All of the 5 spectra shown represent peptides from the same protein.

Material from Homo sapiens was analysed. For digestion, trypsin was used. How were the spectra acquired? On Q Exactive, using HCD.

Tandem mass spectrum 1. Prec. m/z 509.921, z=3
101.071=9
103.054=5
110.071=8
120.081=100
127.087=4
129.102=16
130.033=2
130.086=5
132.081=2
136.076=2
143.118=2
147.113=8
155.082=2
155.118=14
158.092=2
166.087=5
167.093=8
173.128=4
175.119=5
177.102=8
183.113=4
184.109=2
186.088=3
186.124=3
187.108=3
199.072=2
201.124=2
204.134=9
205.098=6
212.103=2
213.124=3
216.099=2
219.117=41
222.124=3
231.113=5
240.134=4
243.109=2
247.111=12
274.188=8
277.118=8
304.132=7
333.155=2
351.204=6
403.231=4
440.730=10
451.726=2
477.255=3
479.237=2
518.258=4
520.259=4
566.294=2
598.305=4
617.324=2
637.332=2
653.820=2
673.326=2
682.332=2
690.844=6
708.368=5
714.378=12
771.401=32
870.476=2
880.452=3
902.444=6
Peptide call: FGQGVHH[Carbamidomethyl]AASQFGK (90%)
Peak identities:
* 101.071 = Imm-Q
* 110.071 = Imm-H
* 120.081 = Imm-F
* 129.102 = y1-H2O
* 130.086 = y1-NH3
* 147.113 = y1
* 158.092 = internal-GQ-CO
* 177.102 = a2
* 186.088 = internal-GQ
* 186.124 = y2-H2O
* 187.108 = y2-NH3
* 204.134 = y2
* 205.098 = b2
* 216.099 = internal-SQ
* 240.134 = y4²⁺
* 243.109 = internal-GQG
* 333.155 = b3
* 351.204 = y3
* 451.726 = y8²⁺
* 520.259 = y9²⁺
* 566.294 = y5
* 598.305 = y11²⁺
* 637.332 = y6
* 690.844 = y13²⁺
* 708.368 = y7
* 902.444 = y8

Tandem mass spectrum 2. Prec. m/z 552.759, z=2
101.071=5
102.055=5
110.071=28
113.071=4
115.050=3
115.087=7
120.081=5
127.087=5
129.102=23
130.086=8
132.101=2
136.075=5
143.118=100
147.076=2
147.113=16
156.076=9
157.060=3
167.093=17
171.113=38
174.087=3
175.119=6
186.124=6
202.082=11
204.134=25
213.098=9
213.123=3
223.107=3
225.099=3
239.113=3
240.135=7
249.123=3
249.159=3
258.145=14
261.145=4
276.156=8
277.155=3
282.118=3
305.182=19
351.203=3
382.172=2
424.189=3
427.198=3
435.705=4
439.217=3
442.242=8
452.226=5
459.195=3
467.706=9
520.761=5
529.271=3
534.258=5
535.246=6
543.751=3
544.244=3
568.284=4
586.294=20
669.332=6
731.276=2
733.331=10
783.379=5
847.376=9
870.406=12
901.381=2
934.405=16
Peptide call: GLSNM[Oxidation]GSHTGK (99%)
Peak identities:
* 110.071 = Imm-H
* 129.102 = y1-H2O
* 130.086 = y1-NH3
* 143.118 = a2
* 147.113 = y1
* 171.113 = b2
* 174.087 = internal-SN-CO
* 186.124 = y2-H2O
* 202.082 = internal-SN
* 204.134 = y2
* 225.099 = internal-SH
* 239.113 = internal-HT
* 240.135 = b3-H2O
* 258.145 = b3
* 282.118 = internal-GSH
* 305.182 = y3
* 424.189 = y8²⁺
* 435.705 = y9-CH4SO²⁺
* 442.242 = y4
* 459.195 = y9-NH3²⁺
* 467.706 = y9²⁺
* 520.761 = prec-CH4SO²⁺
* 529.271 = y5
* 543.751 = prec-H2O²⁺
* 544.244 = prec-NH3²⁺
* 568.284 = y6-H2O
* 586.294 = y6
* 669.332 = y7-CH4SO
* 733.331 = y7
* 783.379 = y8-CH4SO
* 847.376 = y8
* 870.406 = y9-CH4SO
* 901.381 = b9
* 934.405 = y9

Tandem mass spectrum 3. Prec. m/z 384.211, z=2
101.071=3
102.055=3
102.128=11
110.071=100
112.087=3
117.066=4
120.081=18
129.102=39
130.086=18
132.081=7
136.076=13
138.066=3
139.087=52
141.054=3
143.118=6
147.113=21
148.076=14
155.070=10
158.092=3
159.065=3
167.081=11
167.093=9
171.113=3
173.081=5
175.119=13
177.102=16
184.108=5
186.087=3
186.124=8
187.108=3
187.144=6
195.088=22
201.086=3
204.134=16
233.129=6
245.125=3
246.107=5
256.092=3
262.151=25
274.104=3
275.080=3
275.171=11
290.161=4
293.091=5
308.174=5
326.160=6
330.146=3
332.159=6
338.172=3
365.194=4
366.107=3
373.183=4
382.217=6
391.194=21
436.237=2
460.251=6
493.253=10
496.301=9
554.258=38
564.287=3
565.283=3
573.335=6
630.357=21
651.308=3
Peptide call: HGIGQAGK (99%)
Peak identities:
* 101.071 = Imm-Q
* 110.071 = Imm-H
* 129.102 = y1-H2O
* 130.086 = y1-NH3
* 147.113 = y1
* 167.093 = a2
* 186.124 = y2-H2O
* 187.108 = y2-NH3
* 195.088 = b2
* 204.134 = y2
* 275.171 = y3
* 290.161 = b3-H2O
* 308.174 = b3
* 365.194 = b4
* 460.251 = y5
* 493.253 = b5
* 564.287 = b6
* 573.335 = y6
* 630.357 = y7

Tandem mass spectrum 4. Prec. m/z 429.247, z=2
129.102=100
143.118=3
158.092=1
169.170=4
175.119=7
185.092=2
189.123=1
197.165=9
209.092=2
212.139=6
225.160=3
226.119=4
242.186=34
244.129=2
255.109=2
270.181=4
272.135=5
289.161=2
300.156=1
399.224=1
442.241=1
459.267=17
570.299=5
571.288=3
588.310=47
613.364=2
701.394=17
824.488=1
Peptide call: [Carbamidomethyl]-VIEGINR (85%)
Peak identities:
* 129.102 = a1
* 158.092 = y1-NH3
* 175.119 = y1
* 242.186 = a2
* 270.181 = b2
* 272.135 = y2-NH3
* 289.161 = y2
* 300.156 = internal-IEG
* 399.224 = b3
* 442.241 = y4-NH3
* 459.267 = y4
* 570.299 = y5-H2O
* 571.288 = y5-NH3
* 588.310 = y5
* 701.394 = y6

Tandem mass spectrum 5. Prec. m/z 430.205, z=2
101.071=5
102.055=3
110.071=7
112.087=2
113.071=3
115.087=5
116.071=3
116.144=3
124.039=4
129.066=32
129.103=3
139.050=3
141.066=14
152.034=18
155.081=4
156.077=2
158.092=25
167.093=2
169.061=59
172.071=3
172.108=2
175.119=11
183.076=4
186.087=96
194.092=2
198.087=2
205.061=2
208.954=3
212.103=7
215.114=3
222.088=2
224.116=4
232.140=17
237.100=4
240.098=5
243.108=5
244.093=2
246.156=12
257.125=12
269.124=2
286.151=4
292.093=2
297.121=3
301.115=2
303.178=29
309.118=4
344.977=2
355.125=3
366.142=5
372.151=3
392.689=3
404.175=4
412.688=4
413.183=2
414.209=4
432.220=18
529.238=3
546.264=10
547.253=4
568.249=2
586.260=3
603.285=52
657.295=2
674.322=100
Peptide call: GQAGNEAGR (99%)
Peak identities:
* 101.071 = Imm-Q
* 102.055 = Imm-E
* 112.087 = Imm-R-NH3
* 129.066 = internal-AG
* 158.092 = a2
* 169.061 = b2-NH3
* 172.071 = internal-GN
* 175.119 = y1
* 186.087 = b2
* 215.114 = y2-NH3
* 232.140 = y2
* 240.098 = b3-NH3
* 243.108 = internal-AGN
* 244.093 = internal-NE
* 257.125 = b3
* 286.151 = y3-NH3
* 297.121 = b4-NH3
* 301.115 = internal-GNE
* 303.178 = y3
* 372.151 = internal-AGNE
* 392.689 = y8-H2O²⁺
* 414.209 = y4-H2O
* 432.220 = y4
* 529.238 = y5-NH3
* 546.264 = y5
* 586.260 = y6-NH3
* 603.285 = y6
* 657.295 = y7-NH3
* 674.322 = y7

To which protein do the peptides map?
Suprabasin (SBSN, Q6UWP8).

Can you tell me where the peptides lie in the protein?
VIEGINR (32-38), GLSNMGSHTGK (71-81), HGIGQAGK (103-110), GQAGNEAGR (161-169), FGQGVHHAASQFGK (350-363).

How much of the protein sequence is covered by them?
They account for 49 of the protein's 590 residues (8%).